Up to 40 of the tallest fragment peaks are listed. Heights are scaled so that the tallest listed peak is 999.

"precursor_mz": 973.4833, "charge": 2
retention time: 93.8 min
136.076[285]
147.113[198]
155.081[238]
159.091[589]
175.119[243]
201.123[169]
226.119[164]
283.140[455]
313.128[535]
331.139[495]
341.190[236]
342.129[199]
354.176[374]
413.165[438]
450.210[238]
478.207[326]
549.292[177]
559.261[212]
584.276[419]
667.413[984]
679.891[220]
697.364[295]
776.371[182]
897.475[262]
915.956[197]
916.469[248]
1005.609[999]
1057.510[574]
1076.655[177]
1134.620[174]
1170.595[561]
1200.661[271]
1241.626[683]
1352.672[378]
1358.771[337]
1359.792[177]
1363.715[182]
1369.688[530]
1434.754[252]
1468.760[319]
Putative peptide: GSWFVQALC[+57.0215]SILNEHGK
Estimated confidence: 0.99
PTMs: carbamidomethylation on C9
Formula: C87H132N24O25S
Mass error: +0.2 ppm
Matched intensity: 51%
Backbone bonds with an ion: 11 of 16
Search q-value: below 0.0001
Precursor neutral mass: 1944.952 Da
Fragment annotation:
136.076[285] [n/a]
147.113[198] [y1]
155.081[238] [n/a]
159.091[589] [imm. W]
175.119[243] [n/a]
201.123[169] [SI internal]
226.119[164] [n/a]
283.140[455] [n/a]
313.128[535] [b3-H2O]
331.139[495] [b3]
341.190[236] [y3]
342.129[199] [n/a]
354.176[374] [n/a]
413.165[438] [n/a]
450.210[238] [a4]
478.207[326] [b4]
549.292[177] [n/a]
559.261[212] [b5-H2O]
584.276[419] [y5]
667.413[984] [n/a]
679.891[220] [n/a]
697.364[295] [y6]
776.371[182] [b7]
897.475[262] [y8]
915.956[197] [n/a]
916.469[248] [n/a]
1005.609[999] [n/a]
1057.510[574] [y9]
1076.655[177] [n/a]
1134.620[174] [n/a]
1170.595[561] [y10]
1200.661[271] [n/a]
1241.626[683] [y11]
1352.672[378] [y12-NH3]
1358.771[337] [n/a]
1359.792[177] [n/a]
1363.715[182] [n/a]
1369.688[530] [y12]
1434.754[252] [n/a]
1468.760[319] [y13]
Probable co-eluting peptide: GPPPSGIATLVSGIAGGGAPGQAPGALPGPGLVK (3+, m/z 973.54): b2 155.081, y7 667.413, y11 1005.609, b13 1134.620, y15 1358.771

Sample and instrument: Organism of origin: Mus musculus. Conditions of this sample: strain: C57BL/6; material: jejunum enterocytes. Enzymatic digestion was performed using trypsin. The method of fragmentation was HCD.